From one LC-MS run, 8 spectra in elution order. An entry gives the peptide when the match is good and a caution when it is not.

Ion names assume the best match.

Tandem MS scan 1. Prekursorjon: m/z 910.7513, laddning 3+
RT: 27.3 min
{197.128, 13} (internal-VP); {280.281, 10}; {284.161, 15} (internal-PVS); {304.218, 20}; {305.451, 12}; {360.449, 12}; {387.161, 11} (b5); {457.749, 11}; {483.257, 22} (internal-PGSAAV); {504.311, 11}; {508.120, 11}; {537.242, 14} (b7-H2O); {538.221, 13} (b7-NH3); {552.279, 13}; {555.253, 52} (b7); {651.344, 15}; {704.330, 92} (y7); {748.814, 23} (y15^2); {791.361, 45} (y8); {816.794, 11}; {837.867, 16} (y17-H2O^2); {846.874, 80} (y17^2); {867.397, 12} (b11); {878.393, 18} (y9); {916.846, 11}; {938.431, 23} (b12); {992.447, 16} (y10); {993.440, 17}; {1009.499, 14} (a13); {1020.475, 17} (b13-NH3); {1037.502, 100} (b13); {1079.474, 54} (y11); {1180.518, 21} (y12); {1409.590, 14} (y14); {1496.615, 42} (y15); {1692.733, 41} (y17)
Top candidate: SGGANPAPGSAAVPVSN(+0.98)NTSNSSPSSSGNR with an M+1 precursor (low, 50%) or SGGANPAPGSAAVPVSNN(+0.98)TSNSSPSSSGNR with an M+1 precursor (very low, 35%)

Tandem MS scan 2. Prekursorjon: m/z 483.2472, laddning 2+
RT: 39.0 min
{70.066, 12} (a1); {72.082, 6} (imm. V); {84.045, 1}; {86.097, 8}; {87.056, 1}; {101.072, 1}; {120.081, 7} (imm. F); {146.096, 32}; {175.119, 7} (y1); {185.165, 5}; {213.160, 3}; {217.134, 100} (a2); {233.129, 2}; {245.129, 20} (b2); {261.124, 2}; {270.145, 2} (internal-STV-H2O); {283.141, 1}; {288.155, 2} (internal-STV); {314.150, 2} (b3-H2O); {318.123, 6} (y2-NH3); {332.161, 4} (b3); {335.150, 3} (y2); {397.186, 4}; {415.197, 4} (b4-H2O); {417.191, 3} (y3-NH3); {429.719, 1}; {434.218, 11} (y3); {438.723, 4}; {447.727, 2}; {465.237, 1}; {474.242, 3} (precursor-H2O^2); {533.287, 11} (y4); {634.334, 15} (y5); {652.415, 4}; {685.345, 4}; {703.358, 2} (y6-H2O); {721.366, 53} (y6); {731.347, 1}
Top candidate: (+26.02)-AFSTVVC(+57.02)R (medium, 70%) or none of these (very low, 30%)

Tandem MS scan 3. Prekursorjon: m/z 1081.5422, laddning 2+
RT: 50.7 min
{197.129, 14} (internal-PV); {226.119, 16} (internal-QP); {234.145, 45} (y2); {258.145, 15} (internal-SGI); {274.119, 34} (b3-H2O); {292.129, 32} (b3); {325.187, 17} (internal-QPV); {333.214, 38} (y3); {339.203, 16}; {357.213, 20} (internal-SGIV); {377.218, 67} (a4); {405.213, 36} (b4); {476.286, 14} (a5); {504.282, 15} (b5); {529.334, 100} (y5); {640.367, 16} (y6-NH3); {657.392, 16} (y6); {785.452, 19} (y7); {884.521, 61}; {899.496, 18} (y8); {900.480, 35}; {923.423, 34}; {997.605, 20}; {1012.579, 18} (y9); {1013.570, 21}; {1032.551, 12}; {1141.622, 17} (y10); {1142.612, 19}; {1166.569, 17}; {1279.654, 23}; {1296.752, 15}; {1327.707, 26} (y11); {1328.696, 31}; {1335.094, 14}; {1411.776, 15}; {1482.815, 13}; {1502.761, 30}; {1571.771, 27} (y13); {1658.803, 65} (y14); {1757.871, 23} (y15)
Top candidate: FSGIVSN(+0.98)EWELNQQPVVSK (medium, 80%) or FSGIVSNEWELN(+0.98)QQPVVSK (very low, 15%)
The doubt is over which residue is modified.

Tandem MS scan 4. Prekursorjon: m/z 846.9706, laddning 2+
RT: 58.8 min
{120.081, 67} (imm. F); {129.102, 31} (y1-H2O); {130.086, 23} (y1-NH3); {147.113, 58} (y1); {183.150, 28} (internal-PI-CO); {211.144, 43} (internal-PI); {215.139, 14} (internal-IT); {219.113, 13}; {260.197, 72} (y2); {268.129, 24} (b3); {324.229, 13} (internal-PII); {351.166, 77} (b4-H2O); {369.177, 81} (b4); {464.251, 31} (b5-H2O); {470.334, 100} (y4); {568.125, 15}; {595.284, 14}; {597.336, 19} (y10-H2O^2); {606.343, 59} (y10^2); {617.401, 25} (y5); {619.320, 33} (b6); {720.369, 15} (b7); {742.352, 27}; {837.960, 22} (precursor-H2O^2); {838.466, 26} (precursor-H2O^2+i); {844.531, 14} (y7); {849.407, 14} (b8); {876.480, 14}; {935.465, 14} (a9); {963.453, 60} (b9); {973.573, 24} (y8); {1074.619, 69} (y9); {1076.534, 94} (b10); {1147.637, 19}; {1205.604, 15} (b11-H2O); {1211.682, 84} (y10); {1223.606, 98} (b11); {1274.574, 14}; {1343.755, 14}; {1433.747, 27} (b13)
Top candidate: GN(-17.03)ITIHTENIFPIIK (medium, 70%) or none of these (very low, 30%)

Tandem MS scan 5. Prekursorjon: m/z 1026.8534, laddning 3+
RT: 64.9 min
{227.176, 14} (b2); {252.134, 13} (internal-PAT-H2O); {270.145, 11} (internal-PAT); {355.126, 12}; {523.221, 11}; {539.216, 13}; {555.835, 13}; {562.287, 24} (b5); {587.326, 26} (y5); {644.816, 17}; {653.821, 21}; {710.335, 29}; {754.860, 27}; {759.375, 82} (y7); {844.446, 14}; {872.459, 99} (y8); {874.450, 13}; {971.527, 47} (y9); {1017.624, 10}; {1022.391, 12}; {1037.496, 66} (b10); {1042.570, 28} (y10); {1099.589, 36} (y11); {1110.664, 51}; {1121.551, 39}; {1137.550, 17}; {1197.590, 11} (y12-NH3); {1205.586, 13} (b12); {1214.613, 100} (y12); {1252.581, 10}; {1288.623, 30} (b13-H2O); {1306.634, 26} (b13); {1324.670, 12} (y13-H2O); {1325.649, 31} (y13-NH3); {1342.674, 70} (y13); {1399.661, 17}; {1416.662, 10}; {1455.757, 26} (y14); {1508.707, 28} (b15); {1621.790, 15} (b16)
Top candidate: LLGYDPGTGYPATMALLQN(+0.98)GAVIGDNNAIR with an M+2 precursor (fairly high, 90%)

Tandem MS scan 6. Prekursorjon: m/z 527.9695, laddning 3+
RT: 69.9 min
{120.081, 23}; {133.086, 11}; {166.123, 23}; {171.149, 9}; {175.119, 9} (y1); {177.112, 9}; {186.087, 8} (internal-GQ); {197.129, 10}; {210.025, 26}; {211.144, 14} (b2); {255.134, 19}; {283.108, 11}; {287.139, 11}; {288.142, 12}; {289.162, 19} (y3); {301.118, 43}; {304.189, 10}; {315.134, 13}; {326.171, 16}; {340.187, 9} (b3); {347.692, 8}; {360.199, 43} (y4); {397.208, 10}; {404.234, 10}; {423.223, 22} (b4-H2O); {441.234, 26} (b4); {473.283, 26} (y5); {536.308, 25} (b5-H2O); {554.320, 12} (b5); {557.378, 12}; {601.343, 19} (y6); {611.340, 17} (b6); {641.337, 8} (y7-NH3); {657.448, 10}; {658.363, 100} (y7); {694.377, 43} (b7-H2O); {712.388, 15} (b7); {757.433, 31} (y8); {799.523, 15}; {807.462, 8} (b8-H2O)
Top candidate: (+26.02)-LAETLGTLVGQLAGGR (fairly high, 90%)

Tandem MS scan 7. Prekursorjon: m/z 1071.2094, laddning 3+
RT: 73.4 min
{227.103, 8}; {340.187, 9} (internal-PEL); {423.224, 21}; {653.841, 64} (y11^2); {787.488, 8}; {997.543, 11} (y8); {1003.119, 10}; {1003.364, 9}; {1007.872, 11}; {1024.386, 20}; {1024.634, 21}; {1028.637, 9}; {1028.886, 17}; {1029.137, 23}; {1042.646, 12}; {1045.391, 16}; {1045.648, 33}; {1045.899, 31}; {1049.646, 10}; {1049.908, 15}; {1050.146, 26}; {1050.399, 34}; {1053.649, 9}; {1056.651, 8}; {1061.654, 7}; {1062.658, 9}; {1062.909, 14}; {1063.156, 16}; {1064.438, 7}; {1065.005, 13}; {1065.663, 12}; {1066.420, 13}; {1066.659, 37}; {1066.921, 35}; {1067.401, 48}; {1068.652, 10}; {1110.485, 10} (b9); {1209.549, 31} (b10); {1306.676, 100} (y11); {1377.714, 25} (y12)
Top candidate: EFWQYGGELVPELTAIAPPDNPLQQIER with an M+1 precursor (low, 60%) or none of these (low, 40%)

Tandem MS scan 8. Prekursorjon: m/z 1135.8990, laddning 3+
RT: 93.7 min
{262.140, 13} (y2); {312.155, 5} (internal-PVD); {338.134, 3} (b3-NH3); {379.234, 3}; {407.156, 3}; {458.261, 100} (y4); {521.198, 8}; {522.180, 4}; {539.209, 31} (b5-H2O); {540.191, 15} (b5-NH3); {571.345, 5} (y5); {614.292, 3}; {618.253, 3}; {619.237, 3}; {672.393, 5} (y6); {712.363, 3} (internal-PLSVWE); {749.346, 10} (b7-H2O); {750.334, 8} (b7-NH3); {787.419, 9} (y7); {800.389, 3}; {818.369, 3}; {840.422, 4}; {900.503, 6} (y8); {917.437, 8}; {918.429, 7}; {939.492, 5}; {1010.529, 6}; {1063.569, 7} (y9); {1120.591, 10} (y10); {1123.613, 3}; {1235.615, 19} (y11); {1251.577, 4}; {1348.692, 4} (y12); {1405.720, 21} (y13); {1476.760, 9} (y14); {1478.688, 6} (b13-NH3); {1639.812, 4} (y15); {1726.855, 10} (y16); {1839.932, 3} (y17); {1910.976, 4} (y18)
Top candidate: QPEN(+0.98)SPLSVWEQVAISYAGLN(+0.98)GYIDTIPVDK (fairly high, 90%)

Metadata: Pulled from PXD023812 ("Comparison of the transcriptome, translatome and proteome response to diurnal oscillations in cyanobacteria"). The sample comes from Synechocystis sp. PCC 6803 substr. GT-I. The sample: strain: PCC 6803 substrain GT-I; material: cells; medium: BG-11; setting: turbidostat photobioreactor, artificial day-night light regime, 7% CO2. Proteolysis: trypsin. For these measurements the instrument was Q Exactive HF and fragmentation was done by HCD.